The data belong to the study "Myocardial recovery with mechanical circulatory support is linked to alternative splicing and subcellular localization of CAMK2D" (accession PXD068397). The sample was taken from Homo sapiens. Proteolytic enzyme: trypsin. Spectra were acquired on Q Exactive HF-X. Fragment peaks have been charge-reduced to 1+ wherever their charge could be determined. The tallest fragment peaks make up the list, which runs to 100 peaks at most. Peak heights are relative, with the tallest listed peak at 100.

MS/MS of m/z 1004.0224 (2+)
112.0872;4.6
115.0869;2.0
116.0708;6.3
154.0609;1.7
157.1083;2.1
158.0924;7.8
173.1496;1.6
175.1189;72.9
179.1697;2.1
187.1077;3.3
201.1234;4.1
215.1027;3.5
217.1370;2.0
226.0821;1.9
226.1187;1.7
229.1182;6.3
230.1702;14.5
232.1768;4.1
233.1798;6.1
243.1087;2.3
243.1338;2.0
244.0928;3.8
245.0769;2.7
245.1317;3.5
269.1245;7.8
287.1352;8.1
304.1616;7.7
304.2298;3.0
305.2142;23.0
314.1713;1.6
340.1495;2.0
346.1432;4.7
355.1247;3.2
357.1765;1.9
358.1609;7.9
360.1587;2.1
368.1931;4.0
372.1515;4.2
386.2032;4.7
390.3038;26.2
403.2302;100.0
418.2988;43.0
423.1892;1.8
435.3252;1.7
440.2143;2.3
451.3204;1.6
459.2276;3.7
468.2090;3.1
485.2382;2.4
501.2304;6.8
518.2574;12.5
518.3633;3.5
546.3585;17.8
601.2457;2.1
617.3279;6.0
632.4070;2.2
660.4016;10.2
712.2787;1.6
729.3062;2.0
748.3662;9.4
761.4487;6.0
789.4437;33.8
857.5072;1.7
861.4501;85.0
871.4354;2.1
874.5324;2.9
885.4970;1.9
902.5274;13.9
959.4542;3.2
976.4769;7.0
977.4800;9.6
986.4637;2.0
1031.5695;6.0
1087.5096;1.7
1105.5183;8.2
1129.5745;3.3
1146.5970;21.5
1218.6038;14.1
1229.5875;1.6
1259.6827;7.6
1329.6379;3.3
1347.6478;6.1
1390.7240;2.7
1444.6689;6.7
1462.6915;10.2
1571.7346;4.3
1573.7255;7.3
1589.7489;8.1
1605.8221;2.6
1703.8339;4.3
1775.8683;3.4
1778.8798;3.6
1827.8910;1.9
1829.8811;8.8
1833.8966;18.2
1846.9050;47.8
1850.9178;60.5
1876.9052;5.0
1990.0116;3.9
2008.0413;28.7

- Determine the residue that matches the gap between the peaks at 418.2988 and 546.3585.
  Delta = 128.0597; match: glutamine (Q) (residue mass 128.0586).

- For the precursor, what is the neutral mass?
  Result 2006.030 Da; calc: (m/z − 1.00728) × 2.

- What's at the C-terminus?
  That is arginine (R).

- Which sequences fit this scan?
  [+304.2071]-LQNEIEDLMVDVER 0.99

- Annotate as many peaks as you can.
  112.09 (immonium R-NH3), 157.11 (y1-H2O), 158.09 (y1-NH3), 175.12 (y1), 187.11 (VD-CO internal), 201.12 (DL-CO internal), 215.10 (VD internal), 217.14 (LM-CO internal), 226.08 (NE-H2O internal), 229.12 (DL internal), 243.11 (QN internal), 243.13 (EI internal), 244.09 (NE internal), 245.08 (ED internal), 245.13 (LM internal), 287.14 (y2-NH3), 304.16 (y2), 305.21 (cleaved tag), 314.17 (VDV internal), 340.15 (IED-H2O internal), 346.14 (MVD internal), 357.18 (NEI internal), 358.16 (IED internal), 360.16 (DLM internal), 372.15 (QNE internal), 386.20 (y3-NH3), 390.30 (a1), 403.23 (y3), 418.30 (b1), 459.23 (DLMV internal), 485.24 (QNEI internal), 501.23 (y4-NH3), 518.26 (y4), 518.36 (a2), 546.36 (b2), 617.33 (y5), 632.41 (a3), 660.40 (b3), 748.37 (y6), 761.45 (a4), 789.44 (b4), 861.45 (y7), 874.53 (a5), 885.50 (b5-NH3), 902.53 (b5), 959.45 (y8-NH3), 976.48 (y8), 1031.57 (b6), 1087.51 (y9-H2O), 1105.52 (y9), 1129.57 (b7-NH3), 1146.60 (b7), 1218.60 (y10), 1259.68 (b8), 1329.64 (y11-H2O), 1347.65 (y11), 1390.72 (b9), 1444.67 (y12-NH3), 1571.73 (y13-H2O), 1589.75 (y13)

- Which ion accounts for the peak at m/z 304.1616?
  m/z 304.1616 = y2; the last 2 residues (ER), charge 1+.

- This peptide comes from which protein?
  Myosin-6 (MYH6, P13533), residues 1423 to 1436 (shared; other genes: 1).

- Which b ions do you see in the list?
  b1, b2, b3, b4, b5, b6, b7, b8 and b9.